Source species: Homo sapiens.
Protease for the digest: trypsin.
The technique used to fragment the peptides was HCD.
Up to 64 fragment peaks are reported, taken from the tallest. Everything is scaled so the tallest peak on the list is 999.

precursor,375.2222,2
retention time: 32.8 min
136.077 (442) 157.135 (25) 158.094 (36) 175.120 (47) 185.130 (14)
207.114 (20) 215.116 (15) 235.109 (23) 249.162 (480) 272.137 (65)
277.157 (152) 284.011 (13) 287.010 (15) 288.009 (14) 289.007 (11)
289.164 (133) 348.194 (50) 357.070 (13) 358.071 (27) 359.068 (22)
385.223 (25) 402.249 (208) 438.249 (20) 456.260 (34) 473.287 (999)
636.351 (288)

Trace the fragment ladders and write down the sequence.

Converting the precursor at m/z 375.2222 (2+) to neutral mass gives 748.430 Da.

y ions in order from the C-terminus, measured from water plus a proton (19.018):
y1 175.120: +156.102 = R
y ion 289.164: +114.044 = possibly N, or G + G
y ion 402.249: +113.085 = L/I
y ion 473.287: +71.038 = A
y ion 636.351: +163.064 = Y
The gap from the last y ion to the whole peptide (MH+) is 113.09, which corresponds to L/I

b series, reading in from the N-terminus, initial value a proton (1.007):
b2 277.157: +276.150 = a gap, perhaps L/I + Y
b3 348.194: +71.037 = A

These singly charged ions give only part of the sequence: LYAL[114.044]R. Read L as L or I.

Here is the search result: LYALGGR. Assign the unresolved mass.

114.044 Da is GG, whose residues add up to 114.043.
Total: 748.423 Da calculated, 748.430 Da from the precursor.

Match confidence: highly likely
Assignments: y1 = 175.120 | y3 = 289.164 | y4 = 402.249 | y5 = 473.287 | y6 = 636.351 | b2 = 277.157 | b3 = 348.194 | y1-17 = 158.094 | y2-17 = 215.116 | y3-17 = 272.137 | y4-17 = 385.223 | y5-17 = 456.260 | a2 = 249.162 | internal-AL-28 = 157.135 | internal-AL = 185.130 | internal-YA-28 = 207.114 | internal-YA = 235.109 | imm. Y = 136.077